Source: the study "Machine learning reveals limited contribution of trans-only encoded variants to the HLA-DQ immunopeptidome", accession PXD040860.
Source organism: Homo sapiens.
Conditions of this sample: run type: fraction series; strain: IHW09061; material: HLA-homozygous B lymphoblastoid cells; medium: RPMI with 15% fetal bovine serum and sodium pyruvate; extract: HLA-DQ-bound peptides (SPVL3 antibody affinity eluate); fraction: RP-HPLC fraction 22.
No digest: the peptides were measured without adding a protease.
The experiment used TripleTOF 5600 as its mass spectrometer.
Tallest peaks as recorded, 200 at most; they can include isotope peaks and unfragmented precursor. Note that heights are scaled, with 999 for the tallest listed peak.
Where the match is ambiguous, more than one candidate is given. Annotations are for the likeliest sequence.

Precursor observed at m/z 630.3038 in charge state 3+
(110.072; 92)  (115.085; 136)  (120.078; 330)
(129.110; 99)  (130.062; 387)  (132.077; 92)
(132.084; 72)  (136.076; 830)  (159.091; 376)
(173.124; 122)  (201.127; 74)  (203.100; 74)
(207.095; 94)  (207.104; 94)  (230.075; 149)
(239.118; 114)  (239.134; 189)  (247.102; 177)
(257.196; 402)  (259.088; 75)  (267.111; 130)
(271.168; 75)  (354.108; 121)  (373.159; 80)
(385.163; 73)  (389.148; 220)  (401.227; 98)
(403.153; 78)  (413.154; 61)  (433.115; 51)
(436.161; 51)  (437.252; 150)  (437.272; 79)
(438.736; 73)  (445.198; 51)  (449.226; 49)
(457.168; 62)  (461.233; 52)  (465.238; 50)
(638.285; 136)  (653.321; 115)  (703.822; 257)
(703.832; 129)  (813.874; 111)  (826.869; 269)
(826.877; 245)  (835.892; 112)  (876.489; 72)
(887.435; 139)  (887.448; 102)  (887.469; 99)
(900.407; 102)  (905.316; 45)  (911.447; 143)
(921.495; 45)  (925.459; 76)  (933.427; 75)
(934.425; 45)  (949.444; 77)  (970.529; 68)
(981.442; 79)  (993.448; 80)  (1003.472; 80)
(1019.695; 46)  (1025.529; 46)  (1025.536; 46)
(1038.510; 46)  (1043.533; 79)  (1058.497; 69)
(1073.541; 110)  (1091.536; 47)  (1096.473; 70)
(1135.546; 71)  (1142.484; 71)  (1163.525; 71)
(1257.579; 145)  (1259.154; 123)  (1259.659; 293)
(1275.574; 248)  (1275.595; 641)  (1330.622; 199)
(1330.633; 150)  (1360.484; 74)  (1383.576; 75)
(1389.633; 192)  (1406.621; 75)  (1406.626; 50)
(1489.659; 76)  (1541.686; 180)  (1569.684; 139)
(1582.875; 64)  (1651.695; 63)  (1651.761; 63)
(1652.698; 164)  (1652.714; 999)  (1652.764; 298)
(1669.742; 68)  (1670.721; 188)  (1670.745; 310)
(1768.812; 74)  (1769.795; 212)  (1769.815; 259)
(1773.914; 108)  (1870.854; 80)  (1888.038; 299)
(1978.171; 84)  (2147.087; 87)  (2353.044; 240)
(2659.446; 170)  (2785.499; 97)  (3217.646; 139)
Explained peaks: 201.127 b4++ | 887.448 b8 | 1073.541 b9 | 1275.595 b11 | 638.285 b11++ | 1406.621 b12 | 703.822 b12++ | 1569.684 b13 | 1670.745 b14 | 835.892 b14++ | 1769.815 b15 | 465.238 y4-H2O | 1257.579 b11-H2O | 1389.633 b12-NH3 | 1652.714 b14-H2O | 826.869 b14-H2O++ | 1541.686 a13 | 389.148 int WSD | 445.198 int SEVE | 136.076 immonium Y | 159.091 immonium W
Shortlist:
- KGKSEVEEWSDMYTVT | 99%
Chemical formula: C82H125N19O30S
Explained intensity: 35%
Protein: Cell adhesion molecule 1 (CADM1, Q9BY67)
Residues: 187-202
Protein's organism: Homo sapiens
Order taken from the database: K1-S4, E5-E8, S10-D11